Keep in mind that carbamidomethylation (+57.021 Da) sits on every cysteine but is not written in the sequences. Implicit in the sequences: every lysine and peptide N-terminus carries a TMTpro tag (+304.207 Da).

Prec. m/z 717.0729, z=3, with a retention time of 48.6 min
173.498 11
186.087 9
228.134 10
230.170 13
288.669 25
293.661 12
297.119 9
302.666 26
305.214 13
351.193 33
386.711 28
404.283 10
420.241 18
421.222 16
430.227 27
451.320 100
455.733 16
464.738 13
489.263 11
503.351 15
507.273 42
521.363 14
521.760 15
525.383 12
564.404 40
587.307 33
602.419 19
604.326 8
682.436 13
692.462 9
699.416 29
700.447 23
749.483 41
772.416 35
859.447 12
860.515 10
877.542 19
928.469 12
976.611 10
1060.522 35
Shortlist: {"DSPPASSNIVQGQIK": "99%"}
PTMs: only the fixed ones; Calculated mass: 2148.2036 Da; Precursor mass error: -3.1 ppm; Cleavages seen: 12 of 14; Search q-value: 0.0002; Neutral mass: 2148.197 Da; Residues whose order the peaks leave open: P4-A5, S7-N8
Peak labels: y1 (451.320) | y2 (564.404) | y3 (692.462) | y4 (749.483) | y5 (877.542) | y6 (976.611) | b1 (420.241) | b2 (507.273) | b3 (604.326) | b5 (772.416) | b6 (859.447) | b8 (1060.522) | y5-NH3 (860.515) | b2-H2O (489.263) | b7-H2O (928.469) | internal QG (186.087) | internal NI (228.134) | whole tag (305.214)

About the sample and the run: Material from Rattus norvegicus was analysed. Sample conditions: material: whole brain. The digestion used trypsin. Spectra from Orbitrap Fusion, fragmentation method HCD.